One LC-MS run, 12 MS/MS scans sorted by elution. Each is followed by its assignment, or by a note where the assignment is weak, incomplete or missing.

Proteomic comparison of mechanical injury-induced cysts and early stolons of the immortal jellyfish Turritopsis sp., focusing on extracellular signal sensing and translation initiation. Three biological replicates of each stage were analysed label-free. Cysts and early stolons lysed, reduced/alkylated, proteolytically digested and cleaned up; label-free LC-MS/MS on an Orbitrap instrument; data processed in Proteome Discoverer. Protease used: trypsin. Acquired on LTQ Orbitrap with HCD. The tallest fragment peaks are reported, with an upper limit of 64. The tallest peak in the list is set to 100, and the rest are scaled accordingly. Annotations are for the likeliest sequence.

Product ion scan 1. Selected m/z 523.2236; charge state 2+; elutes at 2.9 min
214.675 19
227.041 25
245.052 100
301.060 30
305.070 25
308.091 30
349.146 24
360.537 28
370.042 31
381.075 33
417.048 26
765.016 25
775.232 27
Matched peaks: -
Assignment: no reliable match

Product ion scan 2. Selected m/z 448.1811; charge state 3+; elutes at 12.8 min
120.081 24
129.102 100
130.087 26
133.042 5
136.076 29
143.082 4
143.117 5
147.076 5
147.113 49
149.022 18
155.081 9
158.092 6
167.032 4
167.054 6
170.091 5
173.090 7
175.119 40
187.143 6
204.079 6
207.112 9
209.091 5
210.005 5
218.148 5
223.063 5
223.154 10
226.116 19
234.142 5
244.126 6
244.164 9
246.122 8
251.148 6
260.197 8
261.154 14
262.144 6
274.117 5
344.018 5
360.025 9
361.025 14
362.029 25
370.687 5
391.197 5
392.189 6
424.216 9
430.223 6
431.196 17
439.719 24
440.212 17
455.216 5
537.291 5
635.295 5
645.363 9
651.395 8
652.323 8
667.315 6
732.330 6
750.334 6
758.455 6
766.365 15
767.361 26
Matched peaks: -
Assignment: no peptide assigned

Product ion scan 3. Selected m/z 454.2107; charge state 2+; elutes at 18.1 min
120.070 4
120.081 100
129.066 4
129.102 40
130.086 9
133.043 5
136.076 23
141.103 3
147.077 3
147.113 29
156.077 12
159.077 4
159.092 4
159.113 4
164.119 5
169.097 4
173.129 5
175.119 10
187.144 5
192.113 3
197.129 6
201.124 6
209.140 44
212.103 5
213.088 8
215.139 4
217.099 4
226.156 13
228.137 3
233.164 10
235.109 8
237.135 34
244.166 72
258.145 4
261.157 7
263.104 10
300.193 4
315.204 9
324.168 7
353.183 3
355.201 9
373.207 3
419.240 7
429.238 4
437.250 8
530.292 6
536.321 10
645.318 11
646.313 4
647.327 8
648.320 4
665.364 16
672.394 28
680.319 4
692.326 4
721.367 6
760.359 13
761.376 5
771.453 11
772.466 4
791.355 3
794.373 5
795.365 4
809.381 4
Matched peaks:
y1 147.11
y3 315.20
y4 429.24
y5 530.29
y6 645.32
y7 760.36
b2 263.10
y1-H2O 129.10
y1-NH3 130.09
y2-NH3 201.12
a2 235.11
imm(F) 120.08
Assignment: FDDTNPAK (good, 90%); or FDDTNAPK (speculative, 5%)
The order of two neighbouring residues is in doubt.

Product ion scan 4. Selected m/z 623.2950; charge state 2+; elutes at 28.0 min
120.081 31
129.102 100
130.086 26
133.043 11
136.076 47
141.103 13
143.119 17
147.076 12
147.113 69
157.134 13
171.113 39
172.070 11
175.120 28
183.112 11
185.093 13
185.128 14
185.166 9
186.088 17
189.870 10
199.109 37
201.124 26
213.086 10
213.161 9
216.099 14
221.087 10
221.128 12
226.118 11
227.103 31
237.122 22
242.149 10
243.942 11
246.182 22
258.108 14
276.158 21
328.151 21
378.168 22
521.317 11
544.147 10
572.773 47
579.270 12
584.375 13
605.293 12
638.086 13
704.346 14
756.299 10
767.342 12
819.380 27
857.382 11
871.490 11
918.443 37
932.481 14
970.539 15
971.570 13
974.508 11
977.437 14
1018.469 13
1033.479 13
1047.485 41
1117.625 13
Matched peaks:
y1 147.11
y2 276.16
y6 704.35
y7 819.38
y8 918.44
y9 1047.49
y10 2+ 572.77
b2 199.11
b3 328.15
y1-H2O 129.10
y1-NH3 130.09
a2 171.11
Assignment: TPEVDDEALEK (good, 95%)

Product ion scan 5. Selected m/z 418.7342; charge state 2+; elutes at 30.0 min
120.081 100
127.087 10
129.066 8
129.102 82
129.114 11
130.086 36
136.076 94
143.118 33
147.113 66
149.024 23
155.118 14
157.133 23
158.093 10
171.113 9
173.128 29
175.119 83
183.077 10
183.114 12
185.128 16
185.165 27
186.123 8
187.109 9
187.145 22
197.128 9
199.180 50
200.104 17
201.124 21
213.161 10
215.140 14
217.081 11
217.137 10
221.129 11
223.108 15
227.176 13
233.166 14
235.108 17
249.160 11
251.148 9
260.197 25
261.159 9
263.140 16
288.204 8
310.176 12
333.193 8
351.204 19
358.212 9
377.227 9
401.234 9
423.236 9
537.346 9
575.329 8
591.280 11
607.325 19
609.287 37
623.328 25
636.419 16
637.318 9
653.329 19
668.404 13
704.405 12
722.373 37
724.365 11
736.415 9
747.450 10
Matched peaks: -
Assignment: no reliable match

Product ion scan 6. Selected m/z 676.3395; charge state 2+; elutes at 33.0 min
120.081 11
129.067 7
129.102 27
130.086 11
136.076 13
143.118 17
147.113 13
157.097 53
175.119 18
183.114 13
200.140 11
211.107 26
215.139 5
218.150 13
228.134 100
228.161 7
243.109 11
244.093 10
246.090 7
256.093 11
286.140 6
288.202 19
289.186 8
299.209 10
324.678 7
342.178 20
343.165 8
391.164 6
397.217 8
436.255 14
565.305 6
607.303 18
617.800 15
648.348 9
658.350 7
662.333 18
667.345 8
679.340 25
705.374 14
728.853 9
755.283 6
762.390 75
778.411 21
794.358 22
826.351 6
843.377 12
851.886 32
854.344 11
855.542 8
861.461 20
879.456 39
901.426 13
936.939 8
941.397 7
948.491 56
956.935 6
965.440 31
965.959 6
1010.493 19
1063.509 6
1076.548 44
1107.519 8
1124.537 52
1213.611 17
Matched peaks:
y1 147.11
y2 218.15
y3 289.19
y8 879.46
y9 1010.49
y10 1124.54
b2 228.13
b3 342.18
y1-H2O 129.10
y1-NH3 130.09
y8-H2O 861.46
y10-NH3 1107.52
b2-NH3 211.11
a2 200.14
imm(Y) 136.08
Assignment: INNMIQGYEAAK (good, 90%)

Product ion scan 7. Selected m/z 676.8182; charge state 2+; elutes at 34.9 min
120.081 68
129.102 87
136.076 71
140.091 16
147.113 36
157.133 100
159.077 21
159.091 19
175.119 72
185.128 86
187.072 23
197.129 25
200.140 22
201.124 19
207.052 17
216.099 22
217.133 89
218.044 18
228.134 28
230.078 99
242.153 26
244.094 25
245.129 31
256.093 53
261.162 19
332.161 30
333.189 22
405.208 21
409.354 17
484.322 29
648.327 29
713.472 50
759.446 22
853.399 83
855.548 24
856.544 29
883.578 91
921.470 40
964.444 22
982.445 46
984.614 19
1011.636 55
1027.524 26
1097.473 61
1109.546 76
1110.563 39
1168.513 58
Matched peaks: -
Assignment: unidentified

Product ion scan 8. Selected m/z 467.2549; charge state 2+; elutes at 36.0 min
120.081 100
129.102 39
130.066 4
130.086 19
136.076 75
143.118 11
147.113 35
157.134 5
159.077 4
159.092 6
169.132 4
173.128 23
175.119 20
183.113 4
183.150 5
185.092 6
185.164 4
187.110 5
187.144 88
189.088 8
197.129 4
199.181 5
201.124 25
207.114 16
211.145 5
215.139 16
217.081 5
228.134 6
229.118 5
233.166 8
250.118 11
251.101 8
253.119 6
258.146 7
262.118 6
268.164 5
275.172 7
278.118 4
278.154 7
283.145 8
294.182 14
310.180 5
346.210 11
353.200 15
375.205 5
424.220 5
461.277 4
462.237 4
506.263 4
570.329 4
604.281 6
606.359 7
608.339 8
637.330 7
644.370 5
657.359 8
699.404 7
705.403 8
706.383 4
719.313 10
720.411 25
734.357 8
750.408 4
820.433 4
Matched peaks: -
Assignment: unknown

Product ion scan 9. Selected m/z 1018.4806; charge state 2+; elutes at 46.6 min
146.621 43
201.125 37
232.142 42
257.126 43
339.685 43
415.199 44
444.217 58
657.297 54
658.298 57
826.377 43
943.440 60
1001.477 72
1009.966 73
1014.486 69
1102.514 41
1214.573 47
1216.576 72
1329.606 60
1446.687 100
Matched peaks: -
Assignment: no confident match

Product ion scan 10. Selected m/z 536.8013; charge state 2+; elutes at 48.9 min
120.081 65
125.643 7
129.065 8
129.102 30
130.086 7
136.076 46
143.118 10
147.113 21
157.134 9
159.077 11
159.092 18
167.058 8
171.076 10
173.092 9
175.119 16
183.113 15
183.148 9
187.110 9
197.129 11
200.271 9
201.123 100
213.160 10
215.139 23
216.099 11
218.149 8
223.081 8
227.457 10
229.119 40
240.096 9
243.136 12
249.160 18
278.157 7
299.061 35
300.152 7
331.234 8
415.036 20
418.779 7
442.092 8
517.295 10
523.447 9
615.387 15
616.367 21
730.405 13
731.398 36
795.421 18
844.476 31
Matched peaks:
y1 147.11
y2 218.15
y3 331.23
y5 517.30
y6 616.37
y7 731.40
y8 844.48
b2 229.12
y1-H2O 129.10
y1-NH3 130.09
a2 201.12
Assignment: DILDVGELAK (firm, 98%)

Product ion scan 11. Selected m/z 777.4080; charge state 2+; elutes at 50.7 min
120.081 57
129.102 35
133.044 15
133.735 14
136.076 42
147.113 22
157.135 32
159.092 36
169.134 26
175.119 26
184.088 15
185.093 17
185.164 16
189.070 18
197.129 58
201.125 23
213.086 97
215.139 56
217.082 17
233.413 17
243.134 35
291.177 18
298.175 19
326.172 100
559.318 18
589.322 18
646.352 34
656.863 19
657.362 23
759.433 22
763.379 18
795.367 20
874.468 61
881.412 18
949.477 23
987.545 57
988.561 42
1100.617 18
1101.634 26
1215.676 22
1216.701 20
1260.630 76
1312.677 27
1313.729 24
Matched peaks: -
Assignment: unassigned

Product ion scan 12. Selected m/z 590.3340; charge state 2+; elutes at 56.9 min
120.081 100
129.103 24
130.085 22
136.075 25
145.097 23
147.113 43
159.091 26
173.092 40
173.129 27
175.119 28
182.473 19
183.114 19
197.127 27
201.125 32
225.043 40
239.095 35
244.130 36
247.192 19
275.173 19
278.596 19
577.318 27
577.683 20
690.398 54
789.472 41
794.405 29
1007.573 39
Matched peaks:
y1 175.12
y5 577.32
y6 690.40
y7 789.47
y9 1007.57
b2 173.09
b3 244.13
a2 145.10
internal LS-CO 173.13
internal LS-H2O 183.11
internal LS 201.13
imm(F) 120.08
Assignment: TAAFVLAMLSR (good, 95%)